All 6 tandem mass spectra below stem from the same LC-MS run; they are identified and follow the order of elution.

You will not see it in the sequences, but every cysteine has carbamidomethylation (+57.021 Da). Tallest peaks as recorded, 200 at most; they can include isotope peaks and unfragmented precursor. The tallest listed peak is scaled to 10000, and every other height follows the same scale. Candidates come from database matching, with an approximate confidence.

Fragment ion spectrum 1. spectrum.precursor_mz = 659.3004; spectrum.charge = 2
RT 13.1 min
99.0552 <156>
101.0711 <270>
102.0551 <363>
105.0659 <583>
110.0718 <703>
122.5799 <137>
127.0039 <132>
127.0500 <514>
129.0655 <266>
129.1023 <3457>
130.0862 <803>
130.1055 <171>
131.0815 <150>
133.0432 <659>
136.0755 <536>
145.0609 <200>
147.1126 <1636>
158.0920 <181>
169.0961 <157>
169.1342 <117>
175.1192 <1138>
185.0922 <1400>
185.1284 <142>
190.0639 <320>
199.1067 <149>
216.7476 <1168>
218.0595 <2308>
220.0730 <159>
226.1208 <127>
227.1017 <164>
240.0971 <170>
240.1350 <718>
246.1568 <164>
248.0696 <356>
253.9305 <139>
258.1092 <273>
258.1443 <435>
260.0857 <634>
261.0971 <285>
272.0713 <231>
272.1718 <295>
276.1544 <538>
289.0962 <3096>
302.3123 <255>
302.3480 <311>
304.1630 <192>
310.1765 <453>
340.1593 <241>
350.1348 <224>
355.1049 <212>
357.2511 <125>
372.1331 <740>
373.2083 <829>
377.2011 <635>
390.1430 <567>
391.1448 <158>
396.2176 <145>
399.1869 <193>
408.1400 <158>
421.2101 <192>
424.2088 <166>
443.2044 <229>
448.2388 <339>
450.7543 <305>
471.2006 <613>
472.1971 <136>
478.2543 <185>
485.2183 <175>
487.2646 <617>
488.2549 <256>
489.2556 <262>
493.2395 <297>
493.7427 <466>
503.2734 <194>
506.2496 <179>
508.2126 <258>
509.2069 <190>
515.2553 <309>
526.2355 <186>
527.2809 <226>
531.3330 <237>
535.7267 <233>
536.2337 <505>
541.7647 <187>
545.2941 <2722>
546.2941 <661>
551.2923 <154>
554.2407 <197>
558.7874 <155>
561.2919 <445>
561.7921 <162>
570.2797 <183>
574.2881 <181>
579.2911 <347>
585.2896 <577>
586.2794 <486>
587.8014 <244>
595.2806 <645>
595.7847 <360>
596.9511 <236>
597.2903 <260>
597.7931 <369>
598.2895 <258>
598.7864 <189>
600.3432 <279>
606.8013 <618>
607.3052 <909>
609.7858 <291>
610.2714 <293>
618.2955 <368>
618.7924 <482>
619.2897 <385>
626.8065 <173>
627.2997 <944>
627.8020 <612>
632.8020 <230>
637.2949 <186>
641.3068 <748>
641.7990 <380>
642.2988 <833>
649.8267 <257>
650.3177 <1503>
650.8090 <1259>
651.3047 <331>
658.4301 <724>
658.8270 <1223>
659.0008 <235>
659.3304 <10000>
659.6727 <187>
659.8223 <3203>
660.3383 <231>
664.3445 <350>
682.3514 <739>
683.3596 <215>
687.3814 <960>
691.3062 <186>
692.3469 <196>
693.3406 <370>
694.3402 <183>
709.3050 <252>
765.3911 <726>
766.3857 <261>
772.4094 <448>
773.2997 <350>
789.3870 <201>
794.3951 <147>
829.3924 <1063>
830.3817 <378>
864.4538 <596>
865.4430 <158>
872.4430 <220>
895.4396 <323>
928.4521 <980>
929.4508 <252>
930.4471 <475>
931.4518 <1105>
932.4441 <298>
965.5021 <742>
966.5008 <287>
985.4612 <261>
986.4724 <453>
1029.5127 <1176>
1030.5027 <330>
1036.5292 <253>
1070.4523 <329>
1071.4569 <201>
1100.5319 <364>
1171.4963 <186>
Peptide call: CGATVM[+15.9949]HPATEK
Reliability: 99%
Explained intensity: 37% | Bonds covered: 11 of 11
Marked peaks:
immonium E 102.06
immonium H 110.07
y1-H2O 129.10
y1-NH3 130.09
y1-H2O iso1 130.11
a1 133.04
y1 147.11
a2 190.06
b2 218.06
y2-H2O 258.14
a3 261.10
y2 276.15
b3 289.10
b4-H2O 372.13
y3 377.20
b4 390.14
b4 iso1 391.14
PATE internal 399.19
y4 448.24
b9^2 471.20
TVM[+15.9949]H internal 485.22
y9-H2O^2 506.25
y9^2 515.26
y5-H2O 527.28
y10-H2O^2 541.76
y5 545.29
y5 iso1 546.29
y11-H2O^2 570.28
y11^2 579.29
parent-CH4SO^2 627.30
parent-CH4SO^2 iso1 627.80
y6-H2O 664.34
y6 682.35
y6 iso1 683.36
b7-CH4SO 709.31
y7-CH4SO 765.39
b7 773.30
y7 829.39
y8-CH4SO 864.45
y8 928.45
y8 iso1 929.45
y9-CH4SO 965.50
y9-CH4SO iso1 966.50
y9 1029.51
y10 1100.53
b11 1171.50

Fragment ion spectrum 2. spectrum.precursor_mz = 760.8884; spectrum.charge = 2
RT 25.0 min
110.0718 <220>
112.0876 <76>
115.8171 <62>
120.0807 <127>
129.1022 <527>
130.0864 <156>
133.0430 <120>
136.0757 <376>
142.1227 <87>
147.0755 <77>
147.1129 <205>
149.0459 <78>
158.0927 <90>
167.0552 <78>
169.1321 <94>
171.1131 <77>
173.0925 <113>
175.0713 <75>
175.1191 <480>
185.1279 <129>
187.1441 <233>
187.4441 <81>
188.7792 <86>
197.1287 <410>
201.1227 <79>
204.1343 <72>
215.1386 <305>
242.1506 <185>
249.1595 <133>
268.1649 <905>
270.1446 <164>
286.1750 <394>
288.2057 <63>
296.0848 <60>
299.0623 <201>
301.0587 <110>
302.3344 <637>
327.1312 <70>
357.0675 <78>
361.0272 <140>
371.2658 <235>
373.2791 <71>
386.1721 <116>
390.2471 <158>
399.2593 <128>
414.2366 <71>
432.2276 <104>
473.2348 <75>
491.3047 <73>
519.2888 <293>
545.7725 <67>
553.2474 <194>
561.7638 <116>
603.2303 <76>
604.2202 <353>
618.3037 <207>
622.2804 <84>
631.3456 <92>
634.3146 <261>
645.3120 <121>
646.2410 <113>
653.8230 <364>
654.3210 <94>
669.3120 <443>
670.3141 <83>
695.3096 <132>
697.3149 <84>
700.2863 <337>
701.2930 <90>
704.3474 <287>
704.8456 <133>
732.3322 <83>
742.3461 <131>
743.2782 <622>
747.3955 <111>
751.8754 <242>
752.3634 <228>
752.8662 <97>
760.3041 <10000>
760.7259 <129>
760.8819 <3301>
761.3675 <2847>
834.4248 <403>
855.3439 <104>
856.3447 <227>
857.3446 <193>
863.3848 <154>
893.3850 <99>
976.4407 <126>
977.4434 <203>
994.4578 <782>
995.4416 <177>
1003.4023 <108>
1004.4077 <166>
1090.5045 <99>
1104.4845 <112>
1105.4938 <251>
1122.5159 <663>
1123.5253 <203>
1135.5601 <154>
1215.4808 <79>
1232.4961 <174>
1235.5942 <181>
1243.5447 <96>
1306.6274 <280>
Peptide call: ITALQCSLDESRK
Reliability: 99%
Explained intensity: 28% | Bonds covered: 11 of 12
Marked peaks:
immonium R-NH3 112.09
y1-H2O 129.10
y1-NH3 130.09
immonium C(cam) 133.04
y1 147.11
TA internal 173.09
AL internal 185.13
a2 187.14
b2-H2O 197.13
SL internal 201.12
b2 215.14
LQ internal 242.15
b3-H2O 268.16
b3 286.18
a4 371.27
y3 390.25
b4 399.26
TALQ internal 414.24
y4 519.29
y9-NH3^2 553.25
y9^2 561.76
y10^2 618.30
y5 634.31
y11-NH3^2 645.31
y11^2 653.82
y11^2 iso1 654.32
y12^2 704.35
y12^2 iso1 704.85
y6 747.40
parent-H2O^2 751.88
y7 834.42
y8-H2O 976.44
y8-NH3 977.44
y8 994.46
y9-NH3 1105.49
y9 1122.52
y9 iso1 1123.53
y10 1235.59
y11 1306.63

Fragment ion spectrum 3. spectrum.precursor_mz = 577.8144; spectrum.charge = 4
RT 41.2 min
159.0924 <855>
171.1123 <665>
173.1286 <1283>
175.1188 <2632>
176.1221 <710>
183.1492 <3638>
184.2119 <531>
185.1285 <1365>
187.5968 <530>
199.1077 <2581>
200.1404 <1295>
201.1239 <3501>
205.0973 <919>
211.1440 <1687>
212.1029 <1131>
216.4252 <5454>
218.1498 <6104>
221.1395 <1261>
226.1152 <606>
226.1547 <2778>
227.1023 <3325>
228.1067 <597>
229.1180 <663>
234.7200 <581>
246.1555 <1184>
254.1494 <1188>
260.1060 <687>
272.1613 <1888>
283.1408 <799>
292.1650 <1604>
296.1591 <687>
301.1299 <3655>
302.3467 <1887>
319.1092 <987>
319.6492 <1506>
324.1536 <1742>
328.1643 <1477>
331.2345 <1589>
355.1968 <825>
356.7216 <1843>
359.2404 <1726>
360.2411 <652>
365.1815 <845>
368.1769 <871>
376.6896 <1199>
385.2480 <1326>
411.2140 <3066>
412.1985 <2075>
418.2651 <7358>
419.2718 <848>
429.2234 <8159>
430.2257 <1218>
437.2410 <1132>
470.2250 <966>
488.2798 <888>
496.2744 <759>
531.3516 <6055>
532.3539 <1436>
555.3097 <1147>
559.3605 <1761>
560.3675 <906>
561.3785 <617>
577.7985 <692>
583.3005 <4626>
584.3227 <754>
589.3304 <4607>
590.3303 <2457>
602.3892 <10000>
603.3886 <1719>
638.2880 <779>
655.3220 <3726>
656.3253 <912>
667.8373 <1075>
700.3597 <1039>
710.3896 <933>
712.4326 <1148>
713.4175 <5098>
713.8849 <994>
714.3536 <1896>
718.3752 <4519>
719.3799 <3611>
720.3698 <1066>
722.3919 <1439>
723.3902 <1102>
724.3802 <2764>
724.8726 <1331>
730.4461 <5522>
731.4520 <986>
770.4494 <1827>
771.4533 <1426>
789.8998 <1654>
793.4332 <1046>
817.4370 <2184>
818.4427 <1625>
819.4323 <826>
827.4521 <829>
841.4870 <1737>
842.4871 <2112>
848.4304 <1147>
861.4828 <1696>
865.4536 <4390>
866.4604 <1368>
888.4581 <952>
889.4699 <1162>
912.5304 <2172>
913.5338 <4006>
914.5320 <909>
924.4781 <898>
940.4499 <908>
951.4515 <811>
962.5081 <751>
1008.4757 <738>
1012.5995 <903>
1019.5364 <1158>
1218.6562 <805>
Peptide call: KYHPEPLPKEDLMQALSIAK
Reliability: 99%
Explained intensity: 59% | Bonds covered: 14 of 19
Marked peaks:
PL-CO internal 183.15
AL internal 185.13
PE-CO internal 199.11
y2-H2O 200.14
y2-NH3 201.12
PL internal 211.14
y2 218.15
PK internal 226.15
PE internal 227.10
PE internal iso1 228.11
DL internal 229.12
ALS-H2O internal 254.15
MQ internal 260.11
ALS internal 272.16
b2 292.17
YH internal 301.13
b5-NH3^2 319.65
PEP internal 324.15
b5^2 328.16
y3 331.23
PKE internal 355.20
y7-H2O^2 356.72
b6-NH3^2 368.18
b6^2 376.69
b3-H2O 411.21
b3-NH3 412.20
y4 418.27
y4 iso1 419.27
b3 429.22
b3 iso1 430.23
PEPL internal 437.24
PKED internal 470.23
y5 531.35
y5 iso1 532.35
y6 602.39
y6 iso1 603.39
b5-NH3 638.29
b5 655.32
b5 iso1 656.33
b11^2 667.84
y7-H2O 712.43
y7-NH3 713.42
y13-NH3^2 713.88
y13^2 722.39
b12^2 724.38
y7 730.45
y7 iso1 731.45
b13^2 789.90
y15^2 827.45
b7-NH3 848.43
y8 861.48
b7 865.45
b7 iso1 866.46
b8 962.51

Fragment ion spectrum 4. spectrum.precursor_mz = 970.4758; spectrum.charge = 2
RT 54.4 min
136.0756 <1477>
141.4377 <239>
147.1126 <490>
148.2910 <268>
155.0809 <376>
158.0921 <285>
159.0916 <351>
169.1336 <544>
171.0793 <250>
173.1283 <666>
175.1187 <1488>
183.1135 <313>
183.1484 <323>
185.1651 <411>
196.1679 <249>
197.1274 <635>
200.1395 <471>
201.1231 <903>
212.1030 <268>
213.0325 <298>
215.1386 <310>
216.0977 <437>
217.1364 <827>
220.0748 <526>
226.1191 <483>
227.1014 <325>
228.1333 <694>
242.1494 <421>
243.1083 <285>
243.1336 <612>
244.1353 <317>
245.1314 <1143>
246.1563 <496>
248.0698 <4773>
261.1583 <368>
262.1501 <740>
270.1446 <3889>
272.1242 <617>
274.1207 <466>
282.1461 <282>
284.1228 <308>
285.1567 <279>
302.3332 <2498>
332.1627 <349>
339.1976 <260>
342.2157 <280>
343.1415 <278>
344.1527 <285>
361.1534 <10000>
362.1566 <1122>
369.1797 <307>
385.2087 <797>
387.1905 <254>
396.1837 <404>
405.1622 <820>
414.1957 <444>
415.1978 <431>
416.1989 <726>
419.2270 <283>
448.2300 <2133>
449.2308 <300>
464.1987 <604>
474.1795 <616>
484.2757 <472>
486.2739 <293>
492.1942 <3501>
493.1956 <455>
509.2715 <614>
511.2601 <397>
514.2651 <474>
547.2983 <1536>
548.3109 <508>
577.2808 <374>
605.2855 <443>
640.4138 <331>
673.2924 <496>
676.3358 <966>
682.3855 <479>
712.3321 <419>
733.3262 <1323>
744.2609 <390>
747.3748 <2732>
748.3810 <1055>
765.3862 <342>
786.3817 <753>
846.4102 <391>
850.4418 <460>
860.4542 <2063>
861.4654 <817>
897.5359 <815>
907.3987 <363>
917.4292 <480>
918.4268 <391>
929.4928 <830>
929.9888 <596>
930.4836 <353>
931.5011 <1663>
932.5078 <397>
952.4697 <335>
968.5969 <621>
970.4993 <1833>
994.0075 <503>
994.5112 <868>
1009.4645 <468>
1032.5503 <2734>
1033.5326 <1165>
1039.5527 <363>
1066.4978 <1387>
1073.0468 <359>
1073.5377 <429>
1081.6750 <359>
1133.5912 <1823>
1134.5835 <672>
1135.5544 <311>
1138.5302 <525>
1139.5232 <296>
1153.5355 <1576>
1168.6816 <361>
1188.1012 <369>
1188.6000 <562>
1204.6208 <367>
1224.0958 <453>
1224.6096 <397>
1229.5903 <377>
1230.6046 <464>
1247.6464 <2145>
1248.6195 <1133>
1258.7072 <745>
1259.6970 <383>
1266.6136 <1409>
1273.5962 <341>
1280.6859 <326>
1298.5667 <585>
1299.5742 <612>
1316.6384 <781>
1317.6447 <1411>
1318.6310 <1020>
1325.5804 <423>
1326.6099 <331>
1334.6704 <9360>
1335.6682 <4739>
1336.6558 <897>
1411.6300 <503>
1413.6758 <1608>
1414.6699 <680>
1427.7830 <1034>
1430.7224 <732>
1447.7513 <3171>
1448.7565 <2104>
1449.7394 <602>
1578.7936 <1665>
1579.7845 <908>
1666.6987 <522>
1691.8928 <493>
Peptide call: SCLMISNTTAIAEVWSR with an M+1 precursor
Reliability: 90%
Explained intensity: 56% | Bonds covered: 15 of 16
Marked peaks:
y1-NH3 158.09
immonium W 159.09
IS-CO internal 173.13
y1 175.12
IS-H2O internal 183.11
IS internal 201.12
NT internal 216.10
LM-CO internal 217.14
a2 220.07
LM internal 245.13
b2 248.07
y2 262.15
CL internal 274.12
MIS internal 332.16
b3-H2O 343.14
b3 361.15
b3 iso1 362.16
AIAE internal 385.21
CLM internal 405.16
EVW internal 415.20
y3 448.23
y3 iso1 449.23
a4 464.20
b4-H2O 474.18
b4 492.19
b4 iso1 493.20
y4 547.30
a5 577.28
b5 605.29
y5 676.34
y6 747.37
y6 iso1 748.38
y7 860.45
y7 iso1 861.47
b8 907.40
y8 931.50
y8 iso1 932.51
y9 1032.55
y10 1133.59
y11-NH3 1230.60
y11 1247.65
y12-NH3 1317.64
y12 1334.67
y12 iso1 1335.67
y13-NH3 1430.72
y13 1447.75
y13 iso1 1448.76
y14 1578.79
y14 iso1 1579.78
y15 1691.89

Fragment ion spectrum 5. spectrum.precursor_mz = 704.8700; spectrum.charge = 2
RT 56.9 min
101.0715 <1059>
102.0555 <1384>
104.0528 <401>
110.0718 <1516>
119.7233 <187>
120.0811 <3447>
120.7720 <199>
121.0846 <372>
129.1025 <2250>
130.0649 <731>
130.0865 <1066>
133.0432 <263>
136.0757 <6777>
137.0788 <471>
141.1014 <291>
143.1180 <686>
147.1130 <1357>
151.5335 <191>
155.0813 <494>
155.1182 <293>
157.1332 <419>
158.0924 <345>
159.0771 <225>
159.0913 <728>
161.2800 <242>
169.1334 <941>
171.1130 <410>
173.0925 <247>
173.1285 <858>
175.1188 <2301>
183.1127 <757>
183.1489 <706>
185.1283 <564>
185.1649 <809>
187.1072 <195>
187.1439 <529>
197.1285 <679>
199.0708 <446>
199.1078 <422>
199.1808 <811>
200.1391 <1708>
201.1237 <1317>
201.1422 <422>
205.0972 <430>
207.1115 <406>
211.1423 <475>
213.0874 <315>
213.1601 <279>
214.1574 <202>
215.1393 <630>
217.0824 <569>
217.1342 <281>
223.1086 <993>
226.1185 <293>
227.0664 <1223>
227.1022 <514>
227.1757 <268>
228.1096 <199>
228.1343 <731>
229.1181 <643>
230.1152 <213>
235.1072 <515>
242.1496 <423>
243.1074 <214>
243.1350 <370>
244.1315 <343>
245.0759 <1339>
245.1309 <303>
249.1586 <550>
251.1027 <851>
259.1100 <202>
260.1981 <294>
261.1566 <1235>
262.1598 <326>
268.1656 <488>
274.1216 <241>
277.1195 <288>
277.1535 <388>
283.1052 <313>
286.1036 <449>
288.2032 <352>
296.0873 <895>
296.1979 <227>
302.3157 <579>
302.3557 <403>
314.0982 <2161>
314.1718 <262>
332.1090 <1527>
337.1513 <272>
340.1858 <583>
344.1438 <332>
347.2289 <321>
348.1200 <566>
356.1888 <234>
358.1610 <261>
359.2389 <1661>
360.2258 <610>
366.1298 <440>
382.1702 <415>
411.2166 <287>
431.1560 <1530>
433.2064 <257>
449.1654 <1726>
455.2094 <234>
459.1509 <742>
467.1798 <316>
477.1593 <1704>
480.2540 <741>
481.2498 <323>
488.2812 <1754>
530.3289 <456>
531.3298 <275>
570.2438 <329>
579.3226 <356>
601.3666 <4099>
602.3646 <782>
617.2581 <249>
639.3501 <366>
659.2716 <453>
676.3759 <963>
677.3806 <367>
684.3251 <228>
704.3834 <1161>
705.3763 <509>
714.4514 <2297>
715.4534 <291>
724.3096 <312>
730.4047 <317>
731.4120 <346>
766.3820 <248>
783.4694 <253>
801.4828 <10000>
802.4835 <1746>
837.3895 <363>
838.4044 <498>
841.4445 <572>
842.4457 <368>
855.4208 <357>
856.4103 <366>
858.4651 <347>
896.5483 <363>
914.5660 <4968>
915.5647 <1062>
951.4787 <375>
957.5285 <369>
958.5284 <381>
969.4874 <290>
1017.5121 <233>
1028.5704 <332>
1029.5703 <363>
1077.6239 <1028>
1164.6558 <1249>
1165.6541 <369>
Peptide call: EDSYLSILEALR
Reliability: 99%
Explained intensity: 52% | Bonds covered: 10 of 11 | From protein: CTP synthase (QR46_0802, A0A132NYN3)
Marked peaks:
a1 102.06
immonium Y 136.08
immonium Y iso1 137.08
AL-CO internal 157.13
y1-NH3 158.09
LS-CO internal 173.13
y1 175.12
LS-H2O internal 183.11
AL internal 185.13
IL-CO internal 199.18
LS internal 201.12
LE-CO internal 215.14
a2 217.08
SY-CO internal 223.11
b2-H2O 227.07
IL internal 227.18
LE internal 243.14
b2 245.08
YL-CO internal 249.16
SY internal 251.10
YL internal 277.15
y2 288.20
b3-H2O 314.10
LEA internal 314.17
b3 332.11
DSY-H2O internal 348.12
y3 359.24
DSY internal 366.13
b4-H2O 477.16
y4 488.28
y5 601.37
y5 iso1 602.36
y6 714.45
y6 iso1 715.45
y7-H2O 783.47
y7 801.48
y7 iso1 802.48
y8-H2O 896.55
y8 914.57
y8 iso1 915.56
y9 1077.62
y10 1164.66
y10 iso1 1165.65

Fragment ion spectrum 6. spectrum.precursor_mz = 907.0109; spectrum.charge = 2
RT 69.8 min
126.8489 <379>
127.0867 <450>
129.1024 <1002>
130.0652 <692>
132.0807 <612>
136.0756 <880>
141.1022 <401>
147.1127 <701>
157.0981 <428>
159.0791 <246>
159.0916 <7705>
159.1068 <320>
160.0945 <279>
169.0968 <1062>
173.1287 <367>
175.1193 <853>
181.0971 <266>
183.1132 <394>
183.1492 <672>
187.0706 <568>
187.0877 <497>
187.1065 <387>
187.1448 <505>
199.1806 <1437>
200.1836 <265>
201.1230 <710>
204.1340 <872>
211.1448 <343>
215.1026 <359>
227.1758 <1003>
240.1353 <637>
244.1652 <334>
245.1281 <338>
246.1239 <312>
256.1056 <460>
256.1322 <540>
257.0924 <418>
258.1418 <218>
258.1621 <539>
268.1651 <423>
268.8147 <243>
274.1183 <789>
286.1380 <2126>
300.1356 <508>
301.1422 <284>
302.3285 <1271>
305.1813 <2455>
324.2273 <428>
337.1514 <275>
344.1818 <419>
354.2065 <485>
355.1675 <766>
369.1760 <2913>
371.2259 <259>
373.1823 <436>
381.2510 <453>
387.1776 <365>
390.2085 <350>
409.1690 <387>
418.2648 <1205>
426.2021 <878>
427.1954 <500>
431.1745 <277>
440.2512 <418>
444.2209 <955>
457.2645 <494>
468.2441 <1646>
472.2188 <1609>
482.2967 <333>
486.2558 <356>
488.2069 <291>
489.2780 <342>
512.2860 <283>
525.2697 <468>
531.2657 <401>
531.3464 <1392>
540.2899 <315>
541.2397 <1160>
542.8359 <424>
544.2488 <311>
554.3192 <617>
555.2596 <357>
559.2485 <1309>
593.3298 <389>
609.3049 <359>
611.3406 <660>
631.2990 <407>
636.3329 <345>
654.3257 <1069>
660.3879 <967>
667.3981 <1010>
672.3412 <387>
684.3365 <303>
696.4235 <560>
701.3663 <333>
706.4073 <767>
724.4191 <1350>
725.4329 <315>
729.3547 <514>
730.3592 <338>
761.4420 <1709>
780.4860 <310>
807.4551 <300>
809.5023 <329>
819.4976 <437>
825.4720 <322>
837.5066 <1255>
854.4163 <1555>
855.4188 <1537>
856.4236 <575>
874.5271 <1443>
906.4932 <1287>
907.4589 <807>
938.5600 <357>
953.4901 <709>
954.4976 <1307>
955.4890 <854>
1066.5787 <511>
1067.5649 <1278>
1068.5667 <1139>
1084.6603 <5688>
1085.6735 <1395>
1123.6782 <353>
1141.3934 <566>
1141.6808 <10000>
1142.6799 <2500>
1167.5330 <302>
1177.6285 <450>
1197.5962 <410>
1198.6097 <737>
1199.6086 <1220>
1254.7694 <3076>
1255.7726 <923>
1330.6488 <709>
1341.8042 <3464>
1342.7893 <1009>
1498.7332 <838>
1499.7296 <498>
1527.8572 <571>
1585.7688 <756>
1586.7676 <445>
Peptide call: ADVWSLGPILTELITGK
Reliability: 99%
Explained intensity: 53% | Bonds covered: 14 of 16 | From protein: Kinase/ CMGC DYRK/ Serine/threonine protein kinase (QR46_1034, A0A132NY52)
Marked peaks:
y1-H2O 129.10
y1 147.11
a2 159.08
immonium W 159.09
immonium W iso1 160.09
SL-CO internal 173.13
SL-H2O internal 183.11
PI-CO internal 183.15
b2 187.07
y2-NH3 187.11
SL internal 201.12
y2 204.13
PI internal 211.14
DV internal 215.10
WS-CO internal 246.12
WS-H2O internal 256.11
a3 258.14
LGP internal 268.17
WS internal 274.12
b3 286.14
y3 305.18
PIL internal 324.23
LTE internal 344.18
LGPI internal 381.25
y4 418.26
a4 444.22
ILTE internal 457.26
b4 472.22
y5 531.35
b5-H2O 541.24
y10^2 542.84
PILTE internal 554.32
b5 559.25
b6-H2O 654.33
y6 660.39
PILTEL internal 667.40
b6 672.34
b7 729.35
b7 iso1 730.36
y7 761.44
y8 874.53
y10 1084.66
y11-H2O 1123.68
y11 1141.68
y11 iso1 1142.68
y12 1254.77
y12 iso1 1255.77
y13 1341.80
y14 1527.86
Probably co-isolated: LISPAMMLVSMFVSQR [z=2] - y1 175.12, b2 227.18, y3 390.21, b5 482.30, y4 489.28, y7 854.42, y8 953.49

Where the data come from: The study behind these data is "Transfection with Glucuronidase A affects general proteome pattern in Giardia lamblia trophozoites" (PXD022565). The origin of the sample is Giardia duodenalis assemblage B. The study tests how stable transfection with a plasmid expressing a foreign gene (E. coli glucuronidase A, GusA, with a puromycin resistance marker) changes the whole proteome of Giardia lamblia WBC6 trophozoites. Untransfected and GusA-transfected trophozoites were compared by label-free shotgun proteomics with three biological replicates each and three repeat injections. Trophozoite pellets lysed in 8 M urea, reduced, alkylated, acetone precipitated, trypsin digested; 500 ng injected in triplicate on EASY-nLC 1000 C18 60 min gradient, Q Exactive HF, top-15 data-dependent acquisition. Protease used: trypsin. Mass spectrometer: Q Exactive HF. Fragmentation method: HCD.